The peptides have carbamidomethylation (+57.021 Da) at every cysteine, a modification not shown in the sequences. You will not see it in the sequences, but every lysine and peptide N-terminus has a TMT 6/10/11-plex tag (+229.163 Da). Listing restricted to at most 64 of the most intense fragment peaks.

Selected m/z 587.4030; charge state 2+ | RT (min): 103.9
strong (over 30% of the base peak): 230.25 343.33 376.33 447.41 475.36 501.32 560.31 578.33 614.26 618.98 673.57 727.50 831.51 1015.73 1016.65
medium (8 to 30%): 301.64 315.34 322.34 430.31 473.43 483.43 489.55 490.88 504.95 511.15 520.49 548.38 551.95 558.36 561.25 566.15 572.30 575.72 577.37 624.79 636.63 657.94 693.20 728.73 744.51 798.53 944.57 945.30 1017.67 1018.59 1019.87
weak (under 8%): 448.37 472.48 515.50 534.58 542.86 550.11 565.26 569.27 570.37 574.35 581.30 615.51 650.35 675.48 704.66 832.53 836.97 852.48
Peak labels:
376.33	y_1+ +K
447.41	y_2+ +A
560.31	y_3+ +L
673.57	y_4+ +I
744.51	y_5+ +A
831.51	y_6+ +S
343.33	b_1+ +I
430.31	b_2+ +S
501.32	b_3+ +A
614.26	b_4+ +I
727.50	b_5+ +L
798.53	b_6+ +A
315.34	a_1+
473.43	a_3+
578.33	p-H2O++
448.37	y_2+ iso1
561.25	y_3+ iso1
832.53	y_6+ iso1
Proposed peptides:
* ISAILAK (99%)
PTMs: only the fixed ones | Chemical formula: C49[13C]8H102N10[15N]2O13 | Calculated mass: 1172.7898 Da | Precursor error: +1.4 ppm | Bond coverage: 6 of 6 | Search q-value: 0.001 | Species: Paratrimastix pyriformis | Neutral mass: 1172.791 Da | Order not shown by the fragments: none

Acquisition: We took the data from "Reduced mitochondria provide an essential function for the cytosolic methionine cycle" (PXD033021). Sample species: Paratrimastix pyriformis. Sample details: material: cells; tmt channels: differential centrifugation subcellular fractions (LOPIT). Proteins were proteolysed with trypsin. Fragmentation by CID; spectra measured on Orbitrap Fusion. MS2 resolution: low (0.5 m/z tolerance).